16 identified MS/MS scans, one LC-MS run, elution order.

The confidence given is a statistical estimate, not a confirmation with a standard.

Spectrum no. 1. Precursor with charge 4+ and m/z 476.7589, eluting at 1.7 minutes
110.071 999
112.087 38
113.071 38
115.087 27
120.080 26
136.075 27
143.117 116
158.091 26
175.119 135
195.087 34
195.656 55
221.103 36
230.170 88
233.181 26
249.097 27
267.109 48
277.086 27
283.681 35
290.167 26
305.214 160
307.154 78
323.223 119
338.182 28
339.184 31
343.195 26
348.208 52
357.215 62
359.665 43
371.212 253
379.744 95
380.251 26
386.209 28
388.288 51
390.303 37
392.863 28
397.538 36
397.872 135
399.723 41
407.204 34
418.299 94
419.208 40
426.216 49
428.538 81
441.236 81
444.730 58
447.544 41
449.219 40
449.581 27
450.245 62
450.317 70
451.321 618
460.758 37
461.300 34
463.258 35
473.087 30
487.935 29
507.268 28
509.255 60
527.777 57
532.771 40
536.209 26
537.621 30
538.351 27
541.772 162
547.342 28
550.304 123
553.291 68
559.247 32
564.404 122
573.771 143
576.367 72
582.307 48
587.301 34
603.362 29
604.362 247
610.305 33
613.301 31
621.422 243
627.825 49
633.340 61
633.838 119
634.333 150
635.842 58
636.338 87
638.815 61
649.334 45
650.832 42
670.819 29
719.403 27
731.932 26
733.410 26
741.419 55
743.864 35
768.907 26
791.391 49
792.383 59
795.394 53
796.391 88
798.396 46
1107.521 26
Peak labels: imm H 110.07; int HG 195.09; int EH-H2O 249.10; int EH 267.11; int M[+15.9949]E 277.09; cleaved tag 305.21; b4^2+ 371.21; y4^2+ 379.74; a1 390.30; b1 418.30; b8^3+ 428.54; b5^2+ 444.73; b9^3+ 447.54; y1 451.32; precursor-CH4SO^4+ 460.76; b6^2+ 509.26; y7-CH4SO^2+ 550.30; y2 564.40; b7^2+ 573.77; a3 576.37; y7^2+ 582.31; b3 604.36; y3 621.42; y8^2+ 650.83; b9^2+ 670.82; b4 741.42; y10^2+ 743.86
Putative peptide: [+304.2071]-IGEHM[+15.9949]EEHGIK[+304.2071]
Certainty: 0.99

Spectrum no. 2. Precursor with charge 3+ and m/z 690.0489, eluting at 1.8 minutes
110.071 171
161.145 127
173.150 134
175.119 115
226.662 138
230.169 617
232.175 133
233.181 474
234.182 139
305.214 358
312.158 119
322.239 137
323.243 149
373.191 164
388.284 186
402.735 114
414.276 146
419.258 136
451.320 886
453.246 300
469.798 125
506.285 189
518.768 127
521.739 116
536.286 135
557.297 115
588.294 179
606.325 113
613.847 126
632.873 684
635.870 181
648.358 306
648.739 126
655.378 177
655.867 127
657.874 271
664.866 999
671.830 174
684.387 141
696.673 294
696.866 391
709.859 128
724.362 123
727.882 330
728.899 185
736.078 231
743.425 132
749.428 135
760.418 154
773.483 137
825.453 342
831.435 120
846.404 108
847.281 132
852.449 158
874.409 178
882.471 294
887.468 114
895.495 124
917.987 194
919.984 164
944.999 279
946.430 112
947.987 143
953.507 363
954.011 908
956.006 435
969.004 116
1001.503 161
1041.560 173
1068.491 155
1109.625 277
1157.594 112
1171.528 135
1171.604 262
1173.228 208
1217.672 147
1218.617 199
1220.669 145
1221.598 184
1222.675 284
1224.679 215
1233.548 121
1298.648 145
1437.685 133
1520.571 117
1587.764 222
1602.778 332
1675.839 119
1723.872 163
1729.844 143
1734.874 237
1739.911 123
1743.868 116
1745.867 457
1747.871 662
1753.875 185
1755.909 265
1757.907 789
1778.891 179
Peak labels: cleaved tag 305.21; b1 419.26; y1 451.32; b3^2+ 469.80; b2 506.29; precursor-NH3^3+ 684.39; b7^2+ 727.88; y3 743.43; y8^2+ 825.45; y5 1001.50
Putative peptide: [+304.2071]-NSK[+304.2071]EEEEYK[+304.2071]
Certainty: 0.90

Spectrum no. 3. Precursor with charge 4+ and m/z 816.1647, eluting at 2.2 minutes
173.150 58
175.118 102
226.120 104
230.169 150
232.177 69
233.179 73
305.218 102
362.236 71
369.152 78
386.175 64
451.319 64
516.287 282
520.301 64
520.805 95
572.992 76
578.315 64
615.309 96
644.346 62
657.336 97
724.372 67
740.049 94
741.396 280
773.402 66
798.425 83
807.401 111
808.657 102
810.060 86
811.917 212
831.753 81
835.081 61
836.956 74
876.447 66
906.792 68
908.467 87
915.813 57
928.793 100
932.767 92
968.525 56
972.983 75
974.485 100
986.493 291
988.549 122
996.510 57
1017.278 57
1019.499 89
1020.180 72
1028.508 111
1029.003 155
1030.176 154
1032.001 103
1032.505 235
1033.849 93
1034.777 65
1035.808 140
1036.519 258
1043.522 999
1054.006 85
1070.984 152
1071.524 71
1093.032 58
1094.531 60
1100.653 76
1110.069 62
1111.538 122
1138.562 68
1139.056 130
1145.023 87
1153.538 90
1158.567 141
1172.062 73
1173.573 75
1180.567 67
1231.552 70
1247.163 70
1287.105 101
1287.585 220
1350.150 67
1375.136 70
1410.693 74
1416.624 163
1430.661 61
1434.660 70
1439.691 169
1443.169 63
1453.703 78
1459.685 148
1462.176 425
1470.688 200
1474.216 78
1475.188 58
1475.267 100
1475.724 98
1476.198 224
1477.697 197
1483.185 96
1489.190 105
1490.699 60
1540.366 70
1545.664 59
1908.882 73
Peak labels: y1 175.12; b1 362.24; y3-NH3 386.18; y4 516.29; b4^2+ 520.81; b7^3+ 572.99; b5^2+ 578.32; y5 644.35; y6-NH3 724.37; y6 741.40; precursor-NH3^4+ 811.92; y9 986.49; y10 1043.52; y16^2+ 1054.01; b11^2+ 1110.07; y17^2+ 1111.54; b12^2+ 1138.56; b12^2+ isotope 1139.06; b13-NH3^2+ 1180.57; y12 1287.59; y13 1416.62; y14 1545.66
Putative peptide: [+304.2071]-GMK[+304.2071]DDK[+304.2071]EEEEDGTGSPQLNNR
Certainty: 0.99

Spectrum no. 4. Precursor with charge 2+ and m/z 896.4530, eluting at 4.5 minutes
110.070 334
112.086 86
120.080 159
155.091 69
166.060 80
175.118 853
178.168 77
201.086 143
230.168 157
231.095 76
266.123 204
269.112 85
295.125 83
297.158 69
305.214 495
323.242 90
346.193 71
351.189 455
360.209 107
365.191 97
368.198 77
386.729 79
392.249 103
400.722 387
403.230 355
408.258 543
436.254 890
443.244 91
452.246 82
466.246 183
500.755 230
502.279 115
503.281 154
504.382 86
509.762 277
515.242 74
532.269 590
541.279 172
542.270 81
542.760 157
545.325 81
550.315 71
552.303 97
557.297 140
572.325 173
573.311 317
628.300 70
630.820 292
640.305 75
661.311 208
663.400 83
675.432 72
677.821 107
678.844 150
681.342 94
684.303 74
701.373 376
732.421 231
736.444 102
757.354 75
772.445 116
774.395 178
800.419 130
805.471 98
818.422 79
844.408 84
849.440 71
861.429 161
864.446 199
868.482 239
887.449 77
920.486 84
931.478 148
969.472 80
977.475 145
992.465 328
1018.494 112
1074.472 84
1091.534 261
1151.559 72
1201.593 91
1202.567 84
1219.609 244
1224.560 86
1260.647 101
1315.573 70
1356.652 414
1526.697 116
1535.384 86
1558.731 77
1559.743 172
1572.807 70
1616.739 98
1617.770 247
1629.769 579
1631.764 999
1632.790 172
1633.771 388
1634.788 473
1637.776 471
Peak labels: imm H 110.07; imm R-NH3 112.09; y1 175.12; int HQ 266.12; cleaved tag 305.21; int HQV 365.19; y3 403.23; a1 408.26; b1 436.25; b6-H2O^2+ 500.76; b6^2+ 509.76; y4-NH3 515.24; y4 532.27; a2 545.33; b7-H2O^2+ 557.30; b2 573.31; b8^2+ 630.82; y5 661.31; b3 701.37; y6 774.40; y7-NH3 844.41; y7 861.43; precursor-H2O^2+ 887.45; b5 931.48; y8 992.47; b6 1018.49; y9 1091.53; y10-H2O 1201.59; y10-NH3 1202.57; y10 1219.61; b8 1260.65; y11 1356.65; b11 1617.77
Putative peptide: [+304.2071]-MHQVMSIEEVER
Certainty: 0.99

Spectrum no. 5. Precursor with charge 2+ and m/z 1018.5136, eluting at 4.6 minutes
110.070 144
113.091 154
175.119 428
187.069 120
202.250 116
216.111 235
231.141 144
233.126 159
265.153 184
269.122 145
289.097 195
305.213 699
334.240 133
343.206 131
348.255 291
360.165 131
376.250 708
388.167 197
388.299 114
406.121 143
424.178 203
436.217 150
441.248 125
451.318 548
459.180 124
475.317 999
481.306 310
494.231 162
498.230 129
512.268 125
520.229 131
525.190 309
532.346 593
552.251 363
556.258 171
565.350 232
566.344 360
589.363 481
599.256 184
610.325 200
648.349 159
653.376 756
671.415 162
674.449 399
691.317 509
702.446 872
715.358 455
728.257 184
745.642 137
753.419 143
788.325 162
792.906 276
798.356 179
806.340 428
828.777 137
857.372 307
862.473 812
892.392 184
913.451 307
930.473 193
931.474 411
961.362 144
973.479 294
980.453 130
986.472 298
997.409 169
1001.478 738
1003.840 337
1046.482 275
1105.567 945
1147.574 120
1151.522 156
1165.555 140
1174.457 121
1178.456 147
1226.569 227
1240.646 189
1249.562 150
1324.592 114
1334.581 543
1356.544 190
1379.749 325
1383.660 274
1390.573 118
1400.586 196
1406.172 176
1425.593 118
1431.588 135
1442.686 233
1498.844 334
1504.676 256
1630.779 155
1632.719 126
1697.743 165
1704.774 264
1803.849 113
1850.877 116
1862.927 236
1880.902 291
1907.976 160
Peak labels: cleaved tag 305.21; a1 348.26; b1 376.25; int GGIC[+57.0215] 388.17; y1 451.32; b2 475.32; b3 532.35; y2 566.34; b4 589.36; y3 653.38; a5 674.45; b5 702.45; b6 862.47; y5-H2O 913.45; y5 931.47; y6 1046.48; b8 1105.57; y8 1334.58; b10 1383.66; y10 1504.68
Putative peptide: [+304.2071]-AVGGIC[+57.0215]QDYDSDK[+304.2071]
Certainty: 0.99

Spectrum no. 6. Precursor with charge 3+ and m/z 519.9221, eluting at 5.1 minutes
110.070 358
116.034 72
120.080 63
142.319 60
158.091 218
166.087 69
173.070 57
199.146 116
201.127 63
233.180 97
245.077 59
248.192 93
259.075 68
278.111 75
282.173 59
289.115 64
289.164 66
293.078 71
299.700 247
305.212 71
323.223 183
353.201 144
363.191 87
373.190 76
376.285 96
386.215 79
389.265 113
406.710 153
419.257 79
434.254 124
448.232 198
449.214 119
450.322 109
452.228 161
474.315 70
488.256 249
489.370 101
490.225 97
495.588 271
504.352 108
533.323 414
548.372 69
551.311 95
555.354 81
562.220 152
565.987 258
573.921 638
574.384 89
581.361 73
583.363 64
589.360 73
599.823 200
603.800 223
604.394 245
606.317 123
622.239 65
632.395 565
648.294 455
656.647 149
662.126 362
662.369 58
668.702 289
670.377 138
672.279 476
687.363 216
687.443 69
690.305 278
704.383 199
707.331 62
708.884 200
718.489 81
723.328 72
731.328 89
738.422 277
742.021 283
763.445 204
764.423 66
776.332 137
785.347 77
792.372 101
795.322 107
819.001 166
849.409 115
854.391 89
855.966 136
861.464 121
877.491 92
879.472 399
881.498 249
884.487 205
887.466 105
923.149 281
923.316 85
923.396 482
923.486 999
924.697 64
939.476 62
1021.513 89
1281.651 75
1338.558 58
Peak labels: y1-NH3 158.09; y2 289.16; cleaved tag 305.21; b2 533.32; y9-NH3^2+ 562.22; a3 604.39; b3 632.40; y5 648.29; y6-CH4SO 731.33; b4 763.45; y6 795.32; b6-H2O 1021.51
Putative peptide: [+304.2071]-LDVMM[+15.9949]ETENR
Certainty: 0.95

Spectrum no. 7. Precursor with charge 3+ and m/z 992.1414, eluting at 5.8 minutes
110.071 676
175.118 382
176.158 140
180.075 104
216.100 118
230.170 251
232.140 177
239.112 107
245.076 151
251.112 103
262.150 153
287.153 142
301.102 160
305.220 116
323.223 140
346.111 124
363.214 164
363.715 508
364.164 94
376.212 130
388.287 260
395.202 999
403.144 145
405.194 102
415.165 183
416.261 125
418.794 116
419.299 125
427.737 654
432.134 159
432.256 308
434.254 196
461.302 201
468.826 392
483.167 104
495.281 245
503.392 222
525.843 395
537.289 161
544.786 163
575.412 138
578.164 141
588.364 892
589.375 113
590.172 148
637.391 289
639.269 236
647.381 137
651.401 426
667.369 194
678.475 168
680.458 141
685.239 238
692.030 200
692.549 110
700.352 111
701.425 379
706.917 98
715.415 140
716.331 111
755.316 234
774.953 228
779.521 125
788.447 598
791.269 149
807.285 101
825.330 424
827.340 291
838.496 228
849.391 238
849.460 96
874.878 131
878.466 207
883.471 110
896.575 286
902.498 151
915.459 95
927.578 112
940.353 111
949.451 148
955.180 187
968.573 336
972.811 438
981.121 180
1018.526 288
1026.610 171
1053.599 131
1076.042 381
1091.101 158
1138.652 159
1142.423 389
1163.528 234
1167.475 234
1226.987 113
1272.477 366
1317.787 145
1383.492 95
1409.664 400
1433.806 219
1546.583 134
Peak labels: y1 175.12; y2 232.14; y3 395.20; b2^2+ 418.79; b2^2+ isotope 419.30; b4^2+ 525.84; y5 639.27; b8^2+ 788.45; y7 825.33; y8 940.35; y10 1142.42; y13 1546.58
Putative peptide: [+304.2071]-K[+304.2071]VVDYSQFQESDDADEDYGR
Certainty: 0.99

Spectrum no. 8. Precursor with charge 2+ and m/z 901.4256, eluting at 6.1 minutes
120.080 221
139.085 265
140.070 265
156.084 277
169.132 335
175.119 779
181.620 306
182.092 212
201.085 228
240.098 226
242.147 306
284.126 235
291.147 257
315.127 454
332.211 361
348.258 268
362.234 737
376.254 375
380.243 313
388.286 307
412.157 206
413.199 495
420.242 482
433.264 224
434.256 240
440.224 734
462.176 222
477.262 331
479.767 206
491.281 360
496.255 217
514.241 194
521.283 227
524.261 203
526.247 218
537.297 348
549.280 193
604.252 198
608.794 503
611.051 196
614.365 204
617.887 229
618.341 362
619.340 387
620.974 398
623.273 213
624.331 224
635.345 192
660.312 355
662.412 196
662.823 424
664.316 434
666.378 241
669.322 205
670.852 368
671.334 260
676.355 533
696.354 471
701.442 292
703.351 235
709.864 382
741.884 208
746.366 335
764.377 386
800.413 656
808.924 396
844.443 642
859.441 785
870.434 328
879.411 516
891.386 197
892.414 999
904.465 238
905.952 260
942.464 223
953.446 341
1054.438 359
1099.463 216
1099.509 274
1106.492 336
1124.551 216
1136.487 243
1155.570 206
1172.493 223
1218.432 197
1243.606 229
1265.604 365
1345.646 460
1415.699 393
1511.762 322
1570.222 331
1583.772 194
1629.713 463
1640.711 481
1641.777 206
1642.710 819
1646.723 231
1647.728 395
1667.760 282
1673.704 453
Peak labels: imm F 120.08; y1 175.12; b1 420.24; y4-NH3 440.22; a2 521.28; b2 549.28; b3 696.35; precursor-H2O^2+ 892.41; b5 953.45; y10 1106.49
Putative peptide: [+304.2071]-DEFPC[+57.0215]GFTSPANR
Certainty: 0.90

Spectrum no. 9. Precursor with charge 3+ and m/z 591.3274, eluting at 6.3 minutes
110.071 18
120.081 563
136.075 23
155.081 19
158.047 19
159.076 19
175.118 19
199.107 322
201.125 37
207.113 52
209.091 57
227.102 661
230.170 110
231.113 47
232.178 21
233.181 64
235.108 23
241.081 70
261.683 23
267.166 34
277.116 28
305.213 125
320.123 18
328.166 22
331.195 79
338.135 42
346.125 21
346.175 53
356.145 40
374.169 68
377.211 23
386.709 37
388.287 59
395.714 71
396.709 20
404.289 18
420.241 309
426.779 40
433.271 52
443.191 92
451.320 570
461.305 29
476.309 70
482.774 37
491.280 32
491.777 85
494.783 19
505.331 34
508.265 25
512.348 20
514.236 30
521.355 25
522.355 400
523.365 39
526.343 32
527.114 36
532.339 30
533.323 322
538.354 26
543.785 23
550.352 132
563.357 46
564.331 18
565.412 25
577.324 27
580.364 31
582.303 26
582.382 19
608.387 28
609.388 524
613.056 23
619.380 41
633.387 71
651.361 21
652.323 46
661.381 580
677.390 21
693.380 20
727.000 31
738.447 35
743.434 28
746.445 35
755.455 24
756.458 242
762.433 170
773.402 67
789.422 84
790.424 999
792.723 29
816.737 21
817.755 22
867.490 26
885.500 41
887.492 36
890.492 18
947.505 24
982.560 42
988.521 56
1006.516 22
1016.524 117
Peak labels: imm F 120.08; int SA 159.08; int EP-CO 199.11; int FS-CO 207.11; int EP-H2O 209.09; int EP 227.10; int FS 235.11; y2^2+ 261.68; int EF 277.12; cleaved tag 305.21; int EPE-H2O 338.14; int EPE 356.15; int PEF 374.17; b1 420.24; y1 451.32; y6-H2O^2+ 482.77; y6^2+ 491.78; a2 505.33; y2 522.36; b2 533.32; y3 609.39; a3 633.39; b3 661.38; y4-H2O 738.45; y4 756.46; a4 762.43; b4-NH3 773.40; b4 790.42; y5-H2O 867.49; y5 885.50; b5 887.49; y6 982.56; a6 988.52; b6 1016.52
Putative peptide: [+304.2071]-DLQEPEFSAK[+304.2071]
Certainty: 0.99

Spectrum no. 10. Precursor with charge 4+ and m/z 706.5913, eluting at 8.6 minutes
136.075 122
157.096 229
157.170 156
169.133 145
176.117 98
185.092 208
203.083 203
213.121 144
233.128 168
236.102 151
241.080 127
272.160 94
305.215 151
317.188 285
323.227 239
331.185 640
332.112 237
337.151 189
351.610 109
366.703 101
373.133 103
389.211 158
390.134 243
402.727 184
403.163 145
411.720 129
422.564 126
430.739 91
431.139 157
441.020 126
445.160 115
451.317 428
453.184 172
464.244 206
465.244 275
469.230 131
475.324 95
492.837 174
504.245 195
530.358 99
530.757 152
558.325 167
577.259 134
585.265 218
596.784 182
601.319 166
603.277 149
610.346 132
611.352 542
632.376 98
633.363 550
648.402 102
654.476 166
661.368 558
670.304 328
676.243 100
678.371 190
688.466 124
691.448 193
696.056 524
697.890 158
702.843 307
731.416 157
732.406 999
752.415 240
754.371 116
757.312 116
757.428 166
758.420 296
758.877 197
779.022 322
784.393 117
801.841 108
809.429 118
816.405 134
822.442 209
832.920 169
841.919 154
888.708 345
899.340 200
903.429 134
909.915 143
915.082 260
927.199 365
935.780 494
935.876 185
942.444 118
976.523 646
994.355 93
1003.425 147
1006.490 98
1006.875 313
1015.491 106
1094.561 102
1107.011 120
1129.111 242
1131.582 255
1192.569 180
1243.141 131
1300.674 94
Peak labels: int TVA 272.16; cleaved tag 305.22; int DDT 332.11; int MEE 390.13; int EADD 431.14; int EEAD 445.16; y1 451.32; b1 465.24; y8^2+ 601.32; y2 611.35; a3 633.36; b3 661.37; b4 732.41; y3 758.42; y11^2+ 758.88; y12^2+ 816.41; b8 1192.57; y9 1300.67
Putative peptide: [+304.2071]-C[+57.0215]PVAMEEADDTVAPSSTFC[+57.0215]K[+304.2071]
Certainty: 0.99

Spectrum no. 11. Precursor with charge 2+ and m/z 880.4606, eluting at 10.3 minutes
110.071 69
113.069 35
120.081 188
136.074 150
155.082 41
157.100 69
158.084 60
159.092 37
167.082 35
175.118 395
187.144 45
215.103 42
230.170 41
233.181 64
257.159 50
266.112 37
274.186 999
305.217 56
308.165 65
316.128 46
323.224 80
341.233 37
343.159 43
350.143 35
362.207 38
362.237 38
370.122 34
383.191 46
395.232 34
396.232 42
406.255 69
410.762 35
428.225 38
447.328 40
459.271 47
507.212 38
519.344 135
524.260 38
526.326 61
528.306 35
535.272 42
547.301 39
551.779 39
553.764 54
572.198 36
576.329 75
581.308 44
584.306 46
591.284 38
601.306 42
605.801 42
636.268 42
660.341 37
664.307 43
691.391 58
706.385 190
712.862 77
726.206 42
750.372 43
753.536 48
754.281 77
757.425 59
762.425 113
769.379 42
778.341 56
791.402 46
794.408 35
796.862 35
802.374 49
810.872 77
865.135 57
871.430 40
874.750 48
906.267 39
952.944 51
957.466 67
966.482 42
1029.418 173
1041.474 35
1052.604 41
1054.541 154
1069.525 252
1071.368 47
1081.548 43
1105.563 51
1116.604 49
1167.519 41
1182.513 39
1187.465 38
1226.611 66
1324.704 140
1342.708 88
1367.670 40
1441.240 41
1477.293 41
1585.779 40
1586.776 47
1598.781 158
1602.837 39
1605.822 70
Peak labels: imm F 120.08; imm Y 136.07; y1 175.12; y2-NH3 257.16; y2 274.19; b2 519.34; y9^2+ 535.27; b4 691.39; y6 706.39; b5 762.43; b7 1054.54; y9 1069.53; y10-NH3 1167.52
Putative peptide: [+304.2071]-TLGDAYEFAVDVR
Certainty: 0.99

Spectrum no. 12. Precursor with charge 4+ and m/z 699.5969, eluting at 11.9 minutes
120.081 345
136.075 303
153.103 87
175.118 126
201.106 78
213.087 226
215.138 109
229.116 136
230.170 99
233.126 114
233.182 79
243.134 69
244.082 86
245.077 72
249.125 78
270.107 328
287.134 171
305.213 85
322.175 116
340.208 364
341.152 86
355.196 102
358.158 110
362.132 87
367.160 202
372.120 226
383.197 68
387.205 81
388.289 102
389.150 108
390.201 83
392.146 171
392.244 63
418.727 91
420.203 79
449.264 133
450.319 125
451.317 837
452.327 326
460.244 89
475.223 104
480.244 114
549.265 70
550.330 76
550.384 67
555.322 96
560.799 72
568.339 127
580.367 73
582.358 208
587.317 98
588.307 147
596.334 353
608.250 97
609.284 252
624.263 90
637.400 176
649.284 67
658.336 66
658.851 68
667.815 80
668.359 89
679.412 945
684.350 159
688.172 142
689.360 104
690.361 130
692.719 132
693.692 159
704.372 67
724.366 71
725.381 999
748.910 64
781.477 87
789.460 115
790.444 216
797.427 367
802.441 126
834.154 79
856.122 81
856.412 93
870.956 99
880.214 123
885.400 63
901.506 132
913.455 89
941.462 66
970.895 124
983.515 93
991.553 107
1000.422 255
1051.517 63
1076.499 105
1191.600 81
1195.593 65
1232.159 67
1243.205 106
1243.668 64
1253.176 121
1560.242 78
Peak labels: imm F 120.08; imm Y 136.08; int PGD 270.11; cleaved tag 305.21; y3^2+ 340.21; int DIE 358.16; int PPGD 367.16; int IEF 390.20; int FED 392.15; b1 392.24; b2 449.26; y1 451.32; int PPGDI 480.24; a3 568.34; y2 582.36; b3 596.33; int PPGDIE 609.28; y8^2+ 658.34; y3 679.41; b4 725.38; y4-H2O 789.46; y4-NH3 790.44
Putative peptide: [+304.2071]-SGFEPPGDIEFEDYTQPMK[+304.2071]
Certainty: 0.90

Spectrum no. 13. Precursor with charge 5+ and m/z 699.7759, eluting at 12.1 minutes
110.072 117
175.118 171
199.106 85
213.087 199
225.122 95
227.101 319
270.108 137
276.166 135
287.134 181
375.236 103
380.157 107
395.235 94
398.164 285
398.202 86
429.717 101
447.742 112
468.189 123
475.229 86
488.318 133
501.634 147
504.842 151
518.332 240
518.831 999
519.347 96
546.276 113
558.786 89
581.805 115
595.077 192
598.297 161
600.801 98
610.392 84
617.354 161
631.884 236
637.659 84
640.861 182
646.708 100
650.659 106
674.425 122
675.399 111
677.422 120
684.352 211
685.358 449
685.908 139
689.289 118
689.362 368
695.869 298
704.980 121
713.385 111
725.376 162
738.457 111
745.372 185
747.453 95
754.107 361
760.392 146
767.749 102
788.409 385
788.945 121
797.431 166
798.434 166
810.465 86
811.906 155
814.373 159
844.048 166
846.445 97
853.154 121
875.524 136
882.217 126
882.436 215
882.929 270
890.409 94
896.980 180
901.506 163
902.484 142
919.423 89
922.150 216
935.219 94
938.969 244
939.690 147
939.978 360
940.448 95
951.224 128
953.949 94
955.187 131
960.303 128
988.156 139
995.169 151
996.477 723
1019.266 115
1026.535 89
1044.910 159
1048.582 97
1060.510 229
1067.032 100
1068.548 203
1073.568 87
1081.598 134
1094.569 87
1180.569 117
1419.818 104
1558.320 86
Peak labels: y1 175.12; y2 276.17; y3 375.24; y4 488.32; b4^2+ 518.83; y5 617.35; b6^2+ 631.88; y11^2+ 695.87; y12^2+ 760.39; b16^3+ 846.45; y14^2+ 882.44; y15^2+ 938.97; y16^2+ 996.48; y23^3+ 1026.54; y17^2+ 1060.51
Putative peptide: [+304.2071]-LDAK[+304.2071]PELQDLDEEFRENNIEIVTR
Certainty: 0.99

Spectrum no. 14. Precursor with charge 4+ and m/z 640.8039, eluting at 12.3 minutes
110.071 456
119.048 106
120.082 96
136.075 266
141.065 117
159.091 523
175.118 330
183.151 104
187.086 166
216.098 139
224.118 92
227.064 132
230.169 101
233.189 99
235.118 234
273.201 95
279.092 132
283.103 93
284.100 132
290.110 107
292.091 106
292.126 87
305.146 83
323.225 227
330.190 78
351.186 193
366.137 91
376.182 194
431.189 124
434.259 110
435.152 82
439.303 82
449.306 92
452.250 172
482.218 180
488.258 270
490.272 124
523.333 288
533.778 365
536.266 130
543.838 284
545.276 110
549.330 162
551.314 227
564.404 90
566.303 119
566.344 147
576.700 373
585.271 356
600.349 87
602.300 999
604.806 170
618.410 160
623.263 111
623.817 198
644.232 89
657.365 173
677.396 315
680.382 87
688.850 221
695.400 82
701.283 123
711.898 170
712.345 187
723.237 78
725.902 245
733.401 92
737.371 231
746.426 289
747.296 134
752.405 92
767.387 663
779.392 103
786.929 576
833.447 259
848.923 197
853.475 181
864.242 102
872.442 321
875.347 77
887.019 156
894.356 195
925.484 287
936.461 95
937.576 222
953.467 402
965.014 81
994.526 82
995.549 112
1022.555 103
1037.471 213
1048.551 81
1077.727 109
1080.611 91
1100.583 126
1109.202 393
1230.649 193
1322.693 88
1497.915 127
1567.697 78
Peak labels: imm F 120.08; imm Y 136.08; imm W 159.09; y1 175.12; y9-NH3^2+ 482.22; y5 545.28; y6-NH3 585.27; y6 602.30; b4 767.39; b5 953.47; y10 1037.47
Putative peptide: [+304.2071]-AFEDWLNDDLGSYQGAQGNR
Certainty: 0.90

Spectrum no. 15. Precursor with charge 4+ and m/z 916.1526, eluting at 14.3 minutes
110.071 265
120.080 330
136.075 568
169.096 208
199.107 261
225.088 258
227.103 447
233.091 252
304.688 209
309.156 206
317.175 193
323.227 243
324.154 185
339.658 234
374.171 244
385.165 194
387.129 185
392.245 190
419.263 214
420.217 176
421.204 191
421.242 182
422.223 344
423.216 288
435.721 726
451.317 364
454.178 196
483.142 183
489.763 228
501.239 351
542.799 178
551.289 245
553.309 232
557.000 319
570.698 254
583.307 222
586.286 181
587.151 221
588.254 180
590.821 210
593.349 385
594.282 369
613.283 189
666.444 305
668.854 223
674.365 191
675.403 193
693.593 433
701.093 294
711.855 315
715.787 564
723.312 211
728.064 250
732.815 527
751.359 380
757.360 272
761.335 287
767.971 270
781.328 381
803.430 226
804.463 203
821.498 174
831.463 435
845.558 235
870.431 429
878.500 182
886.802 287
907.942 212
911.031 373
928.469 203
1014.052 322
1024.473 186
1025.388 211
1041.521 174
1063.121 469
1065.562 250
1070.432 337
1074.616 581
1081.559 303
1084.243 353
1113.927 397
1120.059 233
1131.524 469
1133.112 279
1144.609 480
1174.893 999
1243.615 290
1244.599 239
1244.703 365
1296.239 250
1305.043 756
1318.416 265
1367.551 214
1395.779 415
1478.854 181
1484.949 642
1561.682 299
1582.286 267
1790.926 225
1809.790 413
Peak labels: imm H 110.07; imm Y 136.08; b2 594.28; y13^2+ 732.82; b3 757.36; y14^2+ 781.33; b4 870.43; y9 1070.43; b7 1243.62; y12 1367.55; y14 1561.68
Putative peptide: [+304.2071]-C[+57.0215]EYLMELMTPAAC[+57.0215]PEPPPEAPTEDDHDEL
Certainty: 0.90

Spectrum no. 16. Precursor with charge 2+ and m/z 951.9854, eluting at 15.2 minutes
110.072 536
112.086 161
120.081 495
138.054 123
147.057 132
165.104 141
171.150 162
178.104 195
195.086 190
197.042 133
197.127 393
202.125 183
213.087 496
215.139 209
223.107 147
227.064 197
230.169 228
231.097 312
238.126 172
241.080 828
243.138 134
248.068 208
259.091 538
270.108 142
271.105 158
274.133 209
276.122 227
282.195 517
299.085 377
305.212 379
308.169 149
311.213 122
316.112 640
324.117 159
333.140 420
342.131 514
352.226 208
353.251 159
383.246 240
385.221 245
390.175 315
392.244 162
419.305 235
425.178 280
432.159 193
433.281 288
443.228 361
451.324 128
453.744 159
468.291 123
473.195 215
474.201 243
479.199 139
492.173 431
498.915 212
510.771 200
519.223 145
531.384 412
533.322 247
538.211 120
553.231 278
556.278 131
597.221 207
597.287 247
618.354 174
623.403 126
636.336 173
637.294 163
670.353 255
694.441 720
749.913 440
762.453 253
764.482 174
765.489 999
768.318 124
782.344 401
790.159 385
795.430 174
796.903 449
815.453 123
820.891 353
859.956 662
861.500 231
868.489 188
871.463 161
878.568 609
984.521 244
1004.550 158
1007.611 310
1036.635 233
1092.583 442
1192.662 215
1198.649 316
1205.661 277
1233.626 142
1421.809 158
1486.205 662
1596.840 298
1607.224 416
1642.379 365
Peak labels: imm F 120.08; y2-NH3 259.09; y2 276.12; cleaved tag 305.21; y3-NH3 316.11; y3 333.14; y5-H2O 519.22; b2 531.38; b3 694.44; b4 765.49; b5 878.57; b6 1007.61
Putative peptide: [+304.2071]-LLYAIEETEGFGQE
Certainty: 0.99

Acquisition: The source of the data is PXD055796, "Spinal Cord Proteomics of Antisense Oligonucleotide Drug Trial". The sample derives from Homo sapiens. Sample details: run type: fraction series; material: spinal cord tissue; extract: high-pH reversed-phase peptide fraction; fraction: 62. Protein digestion was performed with trypsin. MS instrument: Orbitrap Astral | fragmentation: HCD.